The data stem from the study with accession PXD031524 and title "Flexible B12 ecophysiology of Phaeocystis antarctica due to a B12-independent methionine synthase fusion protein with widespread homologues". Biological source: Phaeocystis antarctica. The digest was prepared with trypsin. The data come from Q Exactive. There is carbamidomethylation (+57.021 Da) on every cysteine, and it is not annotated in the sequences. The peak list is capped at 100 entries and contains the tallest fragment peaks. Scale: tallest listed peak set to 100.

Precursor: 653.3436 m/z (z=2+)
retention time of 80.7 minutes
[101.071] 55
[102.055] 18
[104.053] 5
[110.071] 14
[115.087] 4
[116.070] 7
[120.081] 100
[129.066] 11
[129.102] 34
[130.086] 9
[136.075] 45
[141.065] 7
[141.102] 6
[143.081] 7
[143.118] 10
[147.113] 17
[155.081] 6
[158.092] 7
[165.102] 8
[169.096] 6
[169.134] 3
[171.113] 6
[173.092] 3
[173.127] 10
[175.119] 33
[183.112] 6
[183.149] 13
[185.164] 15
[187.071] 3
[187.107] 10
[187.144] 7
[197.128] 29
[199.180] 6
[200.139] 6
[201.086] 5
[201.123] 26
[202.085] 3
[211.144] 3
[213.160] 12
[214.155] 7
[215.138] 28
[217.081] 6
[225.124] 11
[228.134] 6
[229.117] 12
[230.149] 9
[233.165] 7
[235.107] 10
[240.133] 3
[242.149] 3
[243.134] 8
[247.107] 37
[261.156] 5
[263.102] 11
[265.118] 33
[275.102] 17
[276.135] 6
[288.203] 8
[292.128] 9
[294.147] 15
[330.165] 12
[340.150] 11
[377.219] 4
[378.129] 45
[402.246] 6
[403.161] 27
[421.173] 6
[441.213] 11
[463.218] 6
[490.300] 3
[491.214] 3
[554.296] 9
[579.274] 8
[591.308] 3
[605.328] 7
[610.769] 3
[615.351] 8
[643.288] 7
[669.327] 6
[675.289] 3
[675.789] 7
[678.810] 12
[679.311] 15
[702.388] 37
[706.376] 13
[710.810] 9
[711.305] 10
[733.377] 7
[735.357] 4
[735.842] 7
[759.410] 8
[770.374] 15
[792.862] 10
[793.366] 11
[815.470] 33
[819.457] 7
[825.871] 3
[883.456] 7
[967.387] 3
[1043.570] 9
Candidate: FDDILSNVINR (confident, 98%)
Molecular formula: C57H92N16O19
Error: +0.1 ppm
Intensity explained: 24%
Bonds covered: 7 of 10
Taxon: Phaeocystis antarctica
Neutral mass: 1304.673 Da
Stretches of unproven order: F1-D2, N7-V8, I9-N10
Fragment annotation:
120.08 F immonium
378.13 b3
702.39 y6
815.47 y7
175.12 y1
263.10 b2
235.11 a2
615.35 y5
158.09 y1-17
463.22 a4
402.25 y3
491.21 b4
Probable second peptide in the scan: EYQITDLFM[Oxidation]K, charge 2, m/z 652.32; its peaks: y1 147.11, y2 294.15, b3 421.17, y3 441.21, y4 554.30, y5 669.33, y6 770.37, y7 883.46